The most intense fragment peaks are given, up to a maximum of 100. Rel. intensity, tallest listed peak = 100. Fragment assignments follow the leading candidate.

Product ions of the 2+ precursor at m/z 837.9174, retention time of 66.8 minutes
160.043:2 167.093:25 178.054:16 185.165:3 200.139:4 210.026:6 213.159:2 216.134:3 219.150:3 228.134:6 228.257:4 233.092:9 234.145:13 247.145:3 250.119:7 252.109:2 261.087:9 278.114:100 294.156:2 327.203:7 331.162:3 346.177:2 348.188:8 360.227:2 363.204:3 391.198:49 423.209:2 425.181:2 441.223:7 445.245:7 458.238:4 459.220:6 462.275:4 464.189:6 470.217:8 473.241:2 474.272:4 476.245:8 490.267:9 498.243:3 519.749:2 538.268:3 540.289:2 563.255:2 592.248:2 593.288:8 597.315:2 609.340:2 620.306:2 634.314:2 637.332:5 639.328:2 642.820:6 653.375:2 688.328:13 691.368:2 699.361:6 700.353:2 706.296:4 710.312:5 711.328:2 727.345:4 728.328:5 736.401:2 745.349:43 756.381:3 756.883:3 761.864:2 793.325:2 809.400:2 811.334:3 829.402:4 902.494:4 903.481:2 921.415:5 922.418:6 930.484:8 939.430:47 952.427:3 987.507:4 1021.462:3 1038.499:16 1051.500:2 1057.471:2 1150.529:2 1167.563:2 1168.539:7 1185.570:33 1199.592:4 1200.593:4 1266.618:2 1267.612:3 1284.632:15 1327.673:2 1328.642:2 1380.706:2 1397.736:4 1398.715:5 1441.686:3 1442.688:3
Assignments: int LV-CO 185.165, int NL-CO 200.139, int LV 213.159, y2-H2O 216.134, int VF-CO 219.150, int NL 228.134, y2 234.145, int VF 247.145, a2 250.119, int H(cam)G 252.109, b2-NH3 261.087, b2 278.114, int VH(cam) 294.156, int NLV 327.203, y3-NH3 331.162, y3 348.188, int LVF 360.227, a3 363.204, b3 391.198, int FVH(cam) 441.223, y4-H2O 458.238, y4-NH3 459.220, a4 462.275, int H(cam)GPD 464.189, y8^2 470.217, b4-NH3 473.241, int NLVF 474.272, y4 476.245, b4 490.267, int FVH(cam)G 498.243, y9^2 519.749, y10^2 593.288, a5 609.340, b5-NH3 620.306, y11-NH3^2 634.314, b5 637.332, y11^2 642.820, y6 688.328, y12^2 699.361, y7-H2O 727.345, y7-NH3 728.328, b6 736.401, y7 745.349, y13^2 756.381, y13^2 isotope 756.883, prec-NH3^2 829.402, a7 902.494, y8-H2O 921.415, y8-H2O isotope 922.418, b7 930.484, y8 939.430, b8 987.507, y9-NH3 1021.462, y9 1038.499, y10-H2O 1167.563, y10-NH3 1168.539, y10 1185.570, b10 1199.592, b10 isotope 1200.593, y11-H2O 1266.618, y11-NH3 1267.612, y11 1284.632, y12-NH3 1380.706, b12 1441.686, b12 isotope 1442.688
Best candidate: YNLVFVH(cam)GPDQNSK
ID confidence: fairly confident, 90%
Mods: carbamidomethylation on H7
Molecular formula: C75H111N21O23
Error: +2.4 ppm
Measured neutral mass: 1673.820 Da
Residues whose order the peaks leave open: P9-D10, S13-K14

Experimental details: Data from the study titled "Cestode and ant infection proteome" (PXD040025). The specimen is from Temnothorax nylanderi. The proteins underwent trypsin digestion. Mass spectrometer: Q Exactive HF. Fragmentation method: HCD.